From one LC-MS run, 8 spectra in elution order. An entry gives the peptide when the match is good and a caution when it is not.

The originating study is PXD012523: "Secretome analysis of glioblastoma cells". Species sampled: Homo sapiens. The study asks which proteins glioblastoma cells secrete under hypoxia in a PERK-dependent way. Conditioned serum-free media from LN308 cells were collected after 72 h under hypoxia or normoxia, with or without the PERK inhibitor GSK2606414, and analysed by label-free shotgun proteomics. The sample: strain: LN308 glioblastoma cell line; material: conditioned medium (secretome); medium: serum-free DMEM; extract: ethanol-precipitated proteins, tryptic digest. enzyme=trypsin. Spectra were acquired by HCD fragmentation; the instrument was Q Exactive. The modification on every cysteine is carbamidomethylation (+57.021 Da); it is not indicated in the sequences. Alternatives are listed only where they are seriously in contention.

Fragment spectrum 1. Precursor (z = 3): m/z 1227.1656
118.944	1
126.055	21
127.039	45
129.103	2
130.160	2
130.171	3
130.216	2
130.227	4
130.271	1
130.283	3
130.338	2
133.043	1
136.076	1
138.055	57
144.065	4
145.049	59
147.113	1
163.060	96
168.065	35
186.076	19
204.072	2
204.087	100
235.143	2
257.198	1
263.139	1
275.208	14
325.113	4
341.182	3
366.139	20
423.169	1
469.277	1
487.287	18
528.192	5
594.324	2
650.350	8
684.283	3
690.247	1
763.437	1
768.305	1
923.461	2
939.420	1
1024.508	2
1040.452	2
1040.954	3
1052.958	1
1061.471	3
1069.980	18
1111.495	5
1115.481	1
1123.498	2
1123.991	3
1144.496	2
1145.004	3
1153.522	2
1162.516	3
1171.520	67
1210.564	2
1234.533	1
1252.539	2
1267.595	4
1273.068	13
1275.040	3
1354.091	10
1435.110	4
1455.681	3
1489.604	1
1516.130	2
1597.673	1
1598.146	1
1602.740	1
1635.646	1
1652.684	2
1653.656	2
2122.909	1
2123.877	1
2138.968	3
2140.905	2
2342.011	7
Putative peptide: VYCN[Glycan:HexNAc2Hex7]FTSGGETCIYPDKK, strong, 90%
Precursor error: +0.4 ppm
Share of listed intensity explained: 60%
Bond coverage: 13 of 17
Peak labels: 129.103 y1-H2O+ | 133.043 C(cam) immonium | 136.076 Y immonium | 138.055 HexNAc fragment oxonium | 144.065 HexNAc fragment oxonium | 147.113 y1+ | 168.065 HexNAc-2H2O oxonium | 186.076 HexNAc-H2O oxonium | 204.087 HexNAc oxonium | 235.143 a2+ | 257.198 y2-H2O+ | 263.139 b2+ | 275.208 y2+ | 341.182 int PDK | 366.139 HexHexNAc oxonium | 423.169 b3+ | 469.277 y4-H2O+ | 487.287 y4+ | 528.192 Hex2HexNAc oxonium | 650.350 y5+ | 684.283 b5+ | 763.437 y6+ | 768.305 b6-NH3+ | 923.461 y7+ | 1024.508 y8+ | 1069.980 Y0++ | 1171.520 Y1++ | 1210.564 y10+ | 1267.595 y11+ | 1273.068 Y2++ | 1354.091 Y3++ | 1435.110 Y4++ | 1455.681 y13+ | 1489.604 b13+ | 1516.130 Y5++ | 1602.740 y14+ | 1635.646 b14-NH3+ | 1652.684 b14+ | 2138.968 Y0+ | 2342.011 Y1+

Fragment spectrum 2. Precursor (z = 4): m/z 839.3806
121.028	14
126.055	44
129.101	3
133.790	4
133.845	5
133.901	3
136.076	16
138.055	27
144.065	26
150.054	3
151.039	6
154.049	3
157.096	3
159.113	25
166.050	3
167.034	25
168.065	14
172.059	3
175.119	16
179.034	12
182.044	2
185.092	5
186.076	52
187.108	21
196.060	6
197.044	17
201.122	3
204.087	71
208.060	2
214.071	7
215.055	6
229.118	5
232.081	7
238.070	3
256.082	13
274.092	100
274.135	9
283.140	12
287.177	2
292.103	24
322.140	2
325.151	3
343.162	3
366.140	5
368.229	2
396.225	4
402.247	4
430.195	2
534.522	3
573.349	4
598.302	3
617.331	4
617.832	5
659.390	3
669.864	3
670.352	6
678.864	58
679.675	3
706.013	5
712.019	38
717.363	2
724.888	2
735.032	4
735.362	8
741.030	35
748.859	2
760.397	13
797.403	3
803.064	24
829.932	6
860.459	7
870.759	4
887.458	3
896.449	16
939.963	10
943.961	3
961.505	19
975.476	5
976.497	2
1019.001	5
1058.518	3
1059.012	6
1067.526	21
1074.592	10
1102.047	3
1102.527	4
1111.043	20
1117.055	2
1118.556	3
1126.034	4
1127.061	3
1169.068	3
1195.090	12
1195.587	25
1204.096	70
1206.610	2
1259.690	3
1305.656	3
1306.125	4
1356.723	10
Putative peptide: SVSPSASPVVCYQSNRDELRR, carrying O-linked sugar of composition HexNAc1Hex1NeuAc2 (+947.323 Da) at an undetermined site, strong, 90%
Peak labels: 136.076 Y immonium | 138.055 HexNAc fragment oxonium | 144.065 HexNAc fragment oxonium | 157.096 int SP-CO | 159.113 a2+ | 168.065 HexNAc-2H2O oxonium | 175.119 y1+ | 185.092 int SP | 186.076 HexNAc-H2O oxonium | 187.108 b2+ | 204.087 HexNAc oxonium | 274.092 NeuAc-H2O oxonium | 287.177 y4++ | 292.103 NeuAc oxonium | 343.162 int SPSA | 366.140 HexHexNAc oxonium | 573.349 y4+ | 679.675 y17+++ | 712.019 y18+++ | 741.030 y19+++ | 748.859 y11++ | 803.064 Y0+++ | 870.759 Y1+++ | 896.449 y14++ | 939.963 y15++ | 975.476 y16++ | 1019.001 y17++ | 1058.518 y18-H2O++ | 1059.012 y18-NH3++ | 1067.526 y18++ | 1102.047 y19-H2O++ | 1102.527 y19-NH3++ | 1111.043 y19++ | 1204.096 Y0++

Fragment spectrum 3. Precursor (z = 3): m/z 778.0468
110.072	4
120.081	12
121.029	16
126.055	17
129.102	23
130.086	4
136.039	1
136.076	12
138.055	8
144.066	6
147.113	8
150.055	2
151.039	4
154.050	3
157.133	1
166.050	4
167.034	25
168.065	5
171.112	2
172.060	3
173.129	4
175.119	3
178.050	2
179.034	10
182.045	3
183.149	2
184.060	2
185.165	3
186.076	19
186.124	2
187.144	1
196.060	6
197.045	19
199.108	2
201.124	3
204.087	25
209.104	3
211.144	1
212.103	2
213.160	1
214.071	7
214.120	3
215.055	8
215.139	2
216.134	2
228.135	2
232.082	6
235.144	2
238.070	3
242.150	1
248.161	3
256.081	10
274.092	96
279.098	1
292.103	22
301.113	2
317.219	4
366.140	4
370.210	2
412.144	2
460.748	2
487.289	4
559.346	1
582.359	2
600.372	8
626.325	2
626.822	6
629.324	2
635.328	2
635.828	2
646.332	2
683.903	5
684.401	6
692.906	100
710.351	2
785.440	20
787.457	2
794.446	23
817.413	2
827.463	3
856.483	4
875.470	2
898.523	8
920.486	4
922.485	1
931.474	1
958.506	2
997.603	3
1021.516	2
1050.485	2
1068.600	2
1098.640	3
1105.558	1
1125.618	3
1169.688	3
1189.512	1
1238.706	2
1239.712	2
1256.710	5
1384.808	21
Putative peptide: KSATVIPEIEGIK + O-linked sugar of composition HexNAc1Hex1NeuAc2 (+947.323 Da) (site open), strong, 90%
Peak labels: 129.102 y1-H2O+ | 130.086 y1-NH3+ | 138.055 HexNAc fragment oxonium | 144.066 HexNAc fragment oxonium | 147.113 y1+ | 168.065 HexNAc-2H2O oxonium | 171.112 int GI | 173.129 int TV-CO | 183.149 int IP-CO | 185.165 int VI-CO | 186.076 HexNAc-H2O oxonium | 199.108 b2-NH3+ | 201.124 int TV | 204.087 HexNAc oxonium | 211.144 int IP | 213.160 int VI | 216.134 b2+ | 235.144 b5-H2O++ | 274.092 NeuAc-H2O oxonium | 292.103 NeuAc oxonium | 317.219 y3+ | 366.140 HexHexNAc oxonium | 370.210 b4-H2O+ | 487.289 b5+ | 559.346 y5+ | 582.359 b6-H2O+ | 600.372 b6+ | 692.906 Y0++ | 785.440 y7+ | 794.446 Y1++ | 898.523 y8+ | 997.603 y9+ | 1068.600 b10+ | 1098.640 y10+ | 1125.618 b11+ | 1169.688 y11+ | 1238.706 b12+ | 1239.712 b12+ isotope | 1256.710 y12+ | 1384.808 Y0+

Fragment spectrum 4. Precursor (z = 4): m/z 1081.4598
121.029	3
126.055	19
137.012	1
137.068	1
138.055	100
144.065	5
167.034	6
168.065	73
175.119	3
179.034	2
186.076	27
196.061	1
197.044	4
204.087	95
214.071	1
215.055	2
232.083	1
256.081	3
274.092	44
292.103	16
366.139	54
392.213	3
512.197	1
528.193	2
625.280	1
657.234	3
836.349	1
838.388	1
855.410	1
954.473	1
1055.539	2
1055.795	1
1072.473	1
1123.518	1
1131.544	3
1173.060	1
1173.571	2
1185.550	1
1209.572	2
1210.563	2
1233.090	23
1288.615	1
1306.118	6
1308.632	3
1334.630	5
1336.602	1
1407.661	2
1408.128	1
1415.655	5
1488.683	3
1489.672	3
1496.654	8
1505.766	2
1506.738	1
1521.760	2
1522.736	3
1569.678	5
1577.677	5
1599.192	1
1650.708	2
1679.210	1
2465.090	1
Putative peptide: unknown

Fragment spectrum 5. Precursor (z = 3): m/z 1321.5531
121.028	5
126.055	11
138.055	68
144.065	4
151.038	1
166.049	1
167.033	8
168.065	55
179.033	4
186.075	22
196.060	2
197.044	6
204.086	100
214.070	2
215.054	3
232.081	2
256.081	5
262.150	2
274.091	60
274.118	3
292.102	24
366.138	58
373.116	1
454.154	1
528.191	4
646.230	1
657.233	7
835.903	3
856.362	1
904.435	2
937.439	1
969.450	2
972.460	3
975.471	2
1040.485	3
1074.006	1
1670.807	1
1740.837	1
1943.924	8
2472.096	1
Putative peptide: LCPDCPLLAPLNDSR plus an N-glycan near 2222 Da; its composition is open, strong, 90%
Peak labels: 138.055 HexNAc fragment oxonium | 144.065 HexNAc fragment oxonium | 168.065 HexNAc-2H2O oxonium | 186.075 HexNAc-H2O oxonium | 204.086 HexNAc oxonium | 262.150 y2+ | 274.091 NeuAc-H2O oxonium | 274.118 b2+ | 292.102 NeuAc oxonium | 366.138 HexHexNAc oxonium | 373.116 int CPD | 528.191 Hex2HexNAc oxonium | 646.230 b5+ | 657.233 HexHexNAcNeuAc oxonium | 856.362 b7+ | 969.450 b8+ | 972.460 Y1++ | 1040.485 b9+ | 1074.006 Y2++ | 1740.837 Y0+ | 1943.924 Y1+

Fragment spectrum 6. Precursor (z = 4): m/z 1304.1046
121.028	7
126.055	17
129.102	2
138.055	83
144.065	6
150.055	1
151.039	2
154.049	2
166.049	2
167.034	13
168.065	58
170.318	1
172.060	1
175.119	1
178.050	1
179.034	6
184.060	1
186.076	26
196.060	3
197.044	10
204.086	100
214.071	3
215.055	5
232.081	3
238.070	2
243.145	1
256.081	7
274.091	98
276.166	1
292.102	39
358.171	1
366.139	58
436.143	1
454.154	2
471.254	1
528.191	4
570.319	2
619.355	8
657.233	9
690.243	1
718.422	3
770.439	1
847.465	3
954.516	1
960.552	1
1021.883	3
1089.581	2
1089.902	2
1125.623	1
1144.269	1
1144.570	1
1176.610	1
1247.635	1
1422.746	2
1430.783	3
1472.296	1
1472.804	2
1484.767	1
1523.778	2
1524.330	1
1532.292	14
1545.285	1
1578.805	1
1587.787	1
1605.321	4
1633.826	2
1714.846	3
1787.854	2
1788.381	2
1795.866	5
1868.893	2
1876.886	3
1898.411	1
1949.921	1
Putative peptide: NKDIVTVANAVFVKNASEIEVPFVTR carrying about 2353 Da of N-glycan of unsettled composition, strong, 90%
Peak labels: 138.055 HexNAc fragment oxonium | 144.065 HexNAc fragment oxonium | 168.065 HexNAc-2H2O oxonium | 175.119 y1+ | 186.076 HexNAc-H2O oxonium | 204.086 HexNAc oxonium | 243.145 b2+ | 276.166 y2+ | 358.171 b3+ | 366.139 HexHexNAc oxonium | 471.254 b4+ | 528.191 Hex2HexNAc oxonium | 570.319 b5+ | 619.355 y5+ | 718.422 y6+ | 770.439 b7+ | 847.465 y7+ | 960.552 y8+ | 1021.883 Y1+++ | 1089.581 y9+ | 1125.623 b11+ | 1430.783 Y0++

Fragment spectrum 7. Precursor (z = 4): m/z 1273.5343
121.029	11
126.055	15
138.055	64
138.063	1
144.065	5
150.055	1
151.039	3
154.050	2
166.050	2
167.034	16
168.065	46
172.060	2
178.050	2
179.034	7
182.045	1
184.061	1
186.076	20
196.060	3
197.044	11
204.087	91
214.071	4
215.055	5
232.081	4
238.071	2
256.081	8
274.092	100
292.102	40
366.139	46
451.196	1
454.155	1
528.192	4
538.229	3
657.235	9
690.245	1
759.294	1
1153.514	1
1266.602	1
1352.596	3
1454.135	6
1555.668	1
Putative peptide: no peptide assigned

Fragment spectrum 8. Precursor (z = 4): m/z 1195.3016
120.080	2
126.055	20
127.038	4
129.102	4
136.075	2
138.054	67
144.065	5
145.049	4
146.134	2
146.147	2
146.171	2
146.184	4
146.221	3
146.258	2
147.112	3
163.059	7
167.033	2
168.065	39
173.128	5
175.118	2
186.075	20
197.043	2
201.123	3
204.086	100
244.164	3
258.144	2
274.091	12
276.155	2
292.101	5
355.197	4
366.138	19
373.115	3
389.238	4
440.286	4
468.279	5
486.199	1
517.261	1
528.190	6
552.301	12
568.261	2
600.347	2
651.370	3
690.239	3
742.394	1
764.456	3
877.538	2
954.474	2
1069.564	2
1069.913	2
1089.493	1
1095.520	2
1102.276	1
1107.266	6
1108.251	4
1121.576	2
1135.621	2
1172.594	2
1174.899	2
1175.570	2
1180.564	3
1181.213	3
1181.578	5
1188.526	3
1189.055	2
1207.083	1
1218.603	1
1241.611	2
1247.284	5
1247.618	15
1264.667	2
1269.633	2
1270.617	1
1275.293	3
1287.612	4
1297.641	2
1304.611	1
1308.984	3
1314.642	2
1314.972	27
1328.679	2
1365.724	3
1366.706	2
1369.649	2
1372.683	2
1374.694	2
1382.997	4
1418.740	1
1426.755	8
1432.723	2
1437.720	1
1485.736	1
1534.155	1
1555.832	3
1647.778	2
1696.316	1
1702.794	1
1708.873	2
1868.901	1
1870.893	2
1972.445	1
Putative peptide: SLPCDICKDVVTAAGDMLKDNATEEEILVYLEK, glycosylated (about 1038 Da of glycan, composition uncertain), strong, 90%
Peak labels: 129.102 y1-H2O+ | 136.075 Y immonium | 138.054 HexNAc fragment oxonium | 144.065 HexNAc fragment oxonium | 147.112 y1+ | 168.065 HexNAc-2H2O oxonium | 173.128 a2+ | 186.075 HexNAc-H2O oxonium | 201.123 b2+ | 204.086 HexNAc oxonium | 258.144 y2-H2O+ | 276.155 y2+ | 366.138 HexHexNAc oxonium | 373.115 int PCD | 389.238 y3+ | 486.199 int LPCD | 528.190 Hex2HexNAc oxonium | 552.301 y4+ | 651.370 y5+ | 764.456 y6+ | 877.538 y7+ | 1095.520 b20++ | 1135.621 y9+ | 1180.564 y31+++ | 1188.526 b10+ | 1218.603 y22-NH3++ | 1247.284 Y0+++ | 1247.618 Y0+++ isotope | 1264.667 y10+ | 1287.612 b11+ | 1314.972 Y1+++ | 1365.724 y11+ | 1374.694 y25-H2O++ | 1418.740 y12-H2O+ | 1702.794 b16+